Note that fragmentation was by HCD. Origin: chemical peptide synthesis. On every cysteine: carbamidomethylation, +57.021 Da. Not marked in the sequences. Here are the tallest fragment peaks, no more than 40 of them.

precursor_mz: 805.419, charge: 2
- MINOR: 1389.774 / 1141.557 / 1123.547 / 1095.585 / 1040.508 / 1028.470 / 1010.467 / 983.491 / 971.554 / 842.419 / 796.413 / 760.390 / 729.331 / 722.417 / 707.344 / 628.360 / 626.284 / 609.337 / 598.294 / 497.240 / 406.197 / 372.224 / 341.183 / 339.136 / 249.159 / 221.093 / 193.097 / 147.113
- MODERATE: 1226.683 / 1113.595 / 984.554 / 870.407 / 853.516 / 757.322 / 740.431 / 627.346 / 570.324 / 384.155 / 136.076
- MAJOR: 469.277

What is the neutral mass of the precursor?
1608.823 Da, from (m/z − 1.00728) × 2.

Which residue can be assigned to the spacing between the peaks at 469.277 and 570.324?
The residue matching the gap of 101.047 is threonine (T), residue mass 101.048.

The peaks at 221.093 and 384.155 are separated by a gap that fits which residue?
A difference of 163.062 is observed; it matches tyrosine (Y), residue mass 163.063.

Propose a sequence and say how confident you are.
GYYLEMLIGTPPQK, confident

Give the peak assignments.
136.076 = imm Y; 147.113 = y1; 193.097 = a2; 221.093 = b2; 372.224 = y3; 384.155 = b3; 406.197 = int. YLE; 469.277 = y4; 497.240 = b4; 570.324 = y5; 609.337 = y6-H2O; 626.284 = b5; 627.346 = y6; 722.417 = y7-H2O; 729.331 = a6; 740.431 = y7; 757.322 = b6; 796.413 = parent-H2O²⁺; 853.516 = y8; 870.407 = b7; 983.491 = b8; 984.554 = y9; 1040.508 = b9; 1095.585 = y10-H2O; 1113.595 = y10; 1123.547 = b10-H2O; 1141.557 = b10; 1226.683 = y11

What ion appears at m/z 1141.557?
m/z 1141.557 is identified as b10, representing the first 10 residues (GYYLEMLIGT), charge 1+.

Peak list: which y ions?
y1, y3, y4, y5, y6, y7, y8, y9, y10 and y11.

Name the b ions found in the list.
b2, b3, b4, b5, b6, b7, b8, b9 and b10.